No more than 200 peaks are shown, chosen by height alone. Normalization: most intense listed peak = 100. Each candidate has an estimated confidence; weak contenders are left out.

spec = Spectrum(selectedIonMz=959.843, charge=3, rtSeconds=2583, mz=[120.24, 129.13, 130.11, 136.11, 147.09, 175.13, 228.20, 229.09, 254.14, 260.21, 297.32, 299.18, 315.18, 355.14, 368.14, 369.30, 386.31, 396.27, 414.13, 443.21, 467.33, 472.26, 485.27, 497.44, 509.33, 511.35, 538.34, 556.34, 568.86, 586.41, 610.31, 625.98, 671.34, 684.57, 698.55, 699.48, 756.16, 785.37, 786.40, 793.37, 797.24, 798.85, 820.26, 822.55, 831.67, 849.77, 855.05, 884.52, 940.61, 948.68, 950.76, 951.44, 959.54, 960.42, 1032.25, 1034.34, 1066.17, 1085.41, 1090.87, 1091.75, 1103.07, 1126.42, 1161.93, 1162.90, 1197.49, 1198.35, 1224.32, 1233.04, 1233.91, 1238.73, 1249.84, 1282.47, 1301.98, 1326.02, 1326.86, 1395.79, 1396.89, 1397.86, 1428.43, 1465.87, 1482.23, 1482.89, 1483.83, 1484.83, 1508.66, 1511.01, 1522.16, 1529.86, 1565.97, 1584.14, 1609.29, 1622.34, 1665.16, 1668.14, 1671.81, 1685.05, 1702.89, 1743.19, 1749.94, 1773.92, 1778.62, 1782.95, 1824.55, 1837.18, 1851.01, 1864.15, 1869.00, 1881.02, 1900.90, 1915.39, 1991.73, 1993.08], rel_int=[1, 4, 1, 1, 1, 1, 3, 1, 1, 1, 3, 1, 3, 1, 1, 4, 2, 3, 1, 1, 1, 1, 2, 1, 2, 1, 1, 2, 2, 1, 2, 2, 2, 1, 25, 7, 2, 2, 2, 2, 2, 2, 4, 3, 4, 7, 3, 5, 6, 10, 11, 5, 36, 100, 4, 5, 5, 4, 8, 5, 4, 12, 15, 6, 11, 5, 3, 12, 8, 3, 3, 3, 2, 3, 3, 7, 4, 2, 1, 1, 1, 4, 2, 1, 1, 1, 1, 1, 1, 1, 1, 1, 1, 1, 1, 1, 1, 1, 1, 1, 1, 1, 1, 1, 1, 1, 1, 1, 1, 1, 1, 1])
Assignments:
- 129.13: y(1)-H2O+
- 147.09: y(1)+
- 228.20: b(2)+
- 260.21: y(2)+
- 297.32: b(3)-H2O+
- 315.18: b(3)+
- 386.31: a(4)+
- 396.27: b(4)-H2O+
- 414.13: b(4)+
- 467.33: b(5)-H2O+
- 485.27: b(5)+
- 538.34: b(6)-H2O+
- 556.34: b(6)+
- 610.31: b(7)-NH3+
- 698.55: y(16)++
- 756.16: y(17)++
- 798.85: y(27)+++
- 820.26: y(18)++
- 822.55: y(28)+++
- 940.61: b(20)++
- 948.68: y(21)++
- 1085.41: y(13)+
- 1090.87: y(24)++
- 1126.42: y(25)++
- 1161.93: y(26)++
- 1197.49: y(27)++
- 1233.04: y(28)++
- 1238.73: b(28)++
- 1282.47: y(29)++
- 1326.02: y(30)++
- 1395.79: y(16)+
- 1396.89: y(16)+ iso1
- 1482.89: b(16)+
- 1483.83: b(16)+ iso1
Candidate: LNSVAAAANGLGAEKDPGRSAPGAASAAAALK
Certainty: 99%
Molecular formula: C121H205N39O42 | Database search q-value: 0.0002 | Protein match: Zinc finger protein 703 (ZNF703, Q9H7S9) | Location: 110-141 | Taxon: Homo sapiens | Precursor neutral mass: 2876.507 Da

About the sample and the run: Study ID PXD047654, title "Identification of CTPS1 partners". Sample from Homo sapiens. The study asks which proteins associate with the CTP synthetase CTPS1. GFP-tagged CTPS1 or GFP alone was stably expressed in CTPS1-knockout HEK293T cells and pulled down with anti-GFP beads for interactor identification by LC-MS/MS, with four independent samples per bait. Experimental condition: strain: HEK293T; material: cells; extract: GFP-Trap immunoprecipitate, on-bead tryptic digest. Digest: trypsin. Measured on Orbitrap Fusion (HCD). Expect fragment mass errors of up to 0.5 m/z.